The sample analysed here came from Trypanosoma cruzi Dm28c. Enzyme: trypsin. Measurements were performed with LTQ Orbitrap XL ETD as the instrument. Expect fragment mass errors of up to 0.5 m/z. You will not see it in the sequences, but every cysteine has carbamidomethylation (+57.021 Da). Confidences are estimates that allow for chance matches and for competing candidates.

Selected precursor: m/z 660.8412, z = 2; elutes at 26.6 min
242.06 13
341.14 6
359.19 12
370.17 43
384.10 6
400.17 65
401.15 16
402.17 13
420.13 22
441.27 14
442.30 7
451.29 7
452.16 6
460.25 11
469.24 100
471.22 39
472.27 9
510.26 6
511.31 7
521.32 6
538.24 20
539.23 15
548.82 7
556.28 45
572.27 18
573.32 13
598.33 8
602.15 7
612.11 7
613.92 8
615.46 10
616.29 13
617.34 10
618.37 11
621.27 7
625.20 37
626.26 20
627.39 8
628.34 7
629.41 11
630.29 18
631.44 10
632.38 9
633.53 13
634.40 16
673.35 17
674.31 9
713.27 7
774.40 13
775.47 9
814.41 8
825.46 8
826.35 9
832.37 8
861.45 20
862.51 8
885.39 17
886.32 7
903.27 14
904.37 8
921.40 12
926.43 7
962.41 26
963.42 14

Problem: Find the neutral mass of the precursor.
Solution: Neutral mass = 2 × (m/z − 1.00728) = 1319.668 Da.

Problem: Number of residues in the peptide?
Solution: 13 residues in total.

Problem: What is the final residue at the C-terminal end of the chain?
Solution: That is arginine (R).

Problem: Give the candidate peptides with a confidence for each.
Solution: STAVTSTTTAPQR
Probability: 0.99

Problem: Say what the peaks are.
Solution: [(400.17, "y3"), (471.22, "y4"), (572.27, "y5"), (673.35, "y6"), (774.40, "y7"), (861.45, "y8"), (962.41, "y9"), (359.19, "b4"), (460.25, "b5"), (921.40, "b10"), (242.06, "b3-H2O"), (341.14, "b4-H2O"), (630.29, "b7-H2O"), (832.37, "b9-H2O"), (401.15, "y3 isotope"), (472.27, "y4 isotope"), (674.31, "y6 isotope"), (862.51, "y8 isotope"), (963.42, "y9 isotope")]

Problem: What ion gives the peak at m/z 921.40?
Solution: At m/z 921.40: b10, corresponding to the first 10 residues (STAVTSTTTA), charge 1+.

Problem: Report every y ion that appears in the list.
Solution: y3, y4, y5, y6, y7, y8 and y9.